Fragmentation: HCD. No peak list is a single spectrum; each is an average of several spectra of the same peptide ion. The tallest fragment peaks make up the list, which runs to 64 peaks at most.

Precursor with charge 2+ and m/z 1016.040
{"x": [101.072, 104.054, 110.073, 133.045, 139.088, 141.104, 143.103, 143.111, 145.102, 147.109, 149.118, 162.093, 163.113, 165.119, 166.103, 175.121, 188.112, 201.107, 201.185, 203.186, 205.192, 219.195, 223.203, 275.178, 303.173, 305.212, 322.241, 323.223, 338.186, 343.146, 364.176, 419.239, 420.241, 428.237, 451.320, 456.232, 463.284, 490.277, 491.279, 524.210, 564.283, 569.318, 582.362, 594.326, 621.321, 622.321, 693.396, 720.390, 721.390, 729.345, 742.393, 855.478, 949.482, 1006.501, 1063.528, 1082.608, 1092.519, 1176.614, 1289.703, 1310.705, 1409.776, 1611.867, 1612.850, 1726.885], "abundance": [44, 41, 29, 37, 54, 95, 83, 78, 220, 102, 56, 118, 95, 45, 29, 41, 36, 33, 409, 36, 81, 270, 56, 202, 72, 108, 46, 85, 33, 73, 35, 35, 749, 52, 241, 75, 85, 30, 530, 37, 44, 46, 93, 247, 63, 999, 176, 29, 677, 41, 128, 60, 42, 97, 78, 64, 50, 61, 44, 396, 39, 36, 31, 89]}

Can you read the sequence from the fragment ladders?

The precursor ion at m/z 1016.040 carries charge 2+, so its neutral mass is 2030.065 Da.

For the y series, read from the C-terminus and start from water plus a proton (19.018):
y1 451.320: +432.302 = K(+304.21)
y2 582.362: +131.042 = M
y? 742.393: +160.031 = a mass that would fit C + G
y? 855.478: +113.085 = L/I
y? 1082.608: +227.130 = a mass that would fit A + R, or L/I + N, or Q + V
y? 1310.705: +228.097 = a mass that would fit D + L/I, or E + V, or M + P, or N + N
y? 1409.776: +99.071 = V
MH+ exceeds the last y ion by 621.30, corresponding to a stretch that the mass alone does not identify

b series (read from the N-terminus; start 1.007, a proton):
b1 420.241: +419.234 = D with the terminal +304.21
b2 491.279: +71.038 = A
b3 622.321: +131.042 = M
b4 721.390: +99.069 = V
b6 949.482: +228.092 = a mass that would fit D + L/I, or E + V, or M + P, or N + N
b7 1006.501: +57.019 = G
b8 1063.528: +57.027 = G
b9 1176.614: +113.086 = L/I
b10 1289.703: +113.089 = L/I
Difference between MH+ less water and the last b ion: 723.36 = a stretch that the mass alone does not identify

Result: [+304.2054]-DAMV<228.092>GGLL<160.031>MK[+304.2054], incomplete where a mass is shown. I and L are not distinguished.

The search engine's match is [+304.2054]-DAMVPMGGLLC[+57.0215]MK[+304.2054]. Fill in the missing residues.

The gap of 228.092 is PM, calculated 228.093.
The gap of 160.031 is C[+57.0215], calculated 160.031.
Total: 2030.065 Da calculated, 2030.065 Da from the precursor.

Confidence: 99%
Ions assigned:
| m/z | ion |
|---|---|
| 104.054 | imm. M |
| 133.045 | imm. C(cam) |
| 305.212 | intact tag |
| 343.146 | int PMGG |
| 420.241 | b1 |
| 451.320 | y1 |
| 456.232 | int PMGGL |
| 463.284 | a2 |
| 491.279 | b2 |
| 569.318 | int PMGGLL |
| 582.362 | y2 |
| 594.326 | a3 |
| 622.321 | b3 |
| 693.396 | a4 |
| 721.390 | b4 |
| 742.393 | y3 |
| 855.478 | y4 |
| 949.482 | b6 |
| 1006.501 | b7 |
| 1063.528 | b8 |
| 1082.608 | y7 |
| 1176.614 | b9 |
| 1289.703 | b10 |
| 1310.705 | y9 |
| 1409.776 | y10 |